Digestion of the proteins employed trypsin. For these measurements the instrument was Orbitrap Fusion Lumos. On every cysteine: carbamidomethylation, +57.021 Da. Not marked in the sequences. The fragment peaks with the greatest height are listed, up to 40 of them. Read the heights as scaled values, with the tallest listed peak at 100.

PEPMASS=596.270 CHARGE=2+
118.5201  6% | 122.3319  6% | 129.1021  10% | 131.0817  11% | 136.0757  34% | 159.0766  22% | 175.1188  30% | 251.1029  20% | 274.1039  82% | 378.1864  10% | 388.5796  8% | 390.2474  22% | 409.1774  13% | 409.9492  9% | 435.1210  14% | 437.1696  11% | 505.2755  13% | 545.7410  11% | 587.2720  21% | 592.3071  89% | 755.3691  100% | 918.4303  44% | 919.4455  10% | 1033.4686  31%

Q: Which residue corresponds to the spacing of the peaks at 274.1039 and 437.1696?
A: The spacing of 163.0657 matches tyrosine (Y), whose residue mass is 163.0633.

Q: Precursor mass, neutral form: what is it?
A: Computed: 1190.525 Da. Method: (m/z − 1.00728) × 2.

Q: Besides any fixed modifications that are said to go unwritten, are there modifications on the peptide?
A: None.

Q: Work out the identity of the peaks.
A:
131.0817,a2
136.0757,immonium Y
159.0766,b2
175.1188,y1
251.1029,int(YS)
274.1039,b3
378.1864,y6(2+)
390.2474,y3
437.1696,b4
505.2755,y4
545.7410,y9(2+)
587.2720,precursor-H2O(2+)
592.3071,y5
755.3691,y6
918.4303,y7
1033.4686,y8

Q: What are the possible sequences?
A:
1. TGDYYSDSKR, probability 0.99

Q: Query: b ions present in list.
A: b2, b3 and b4.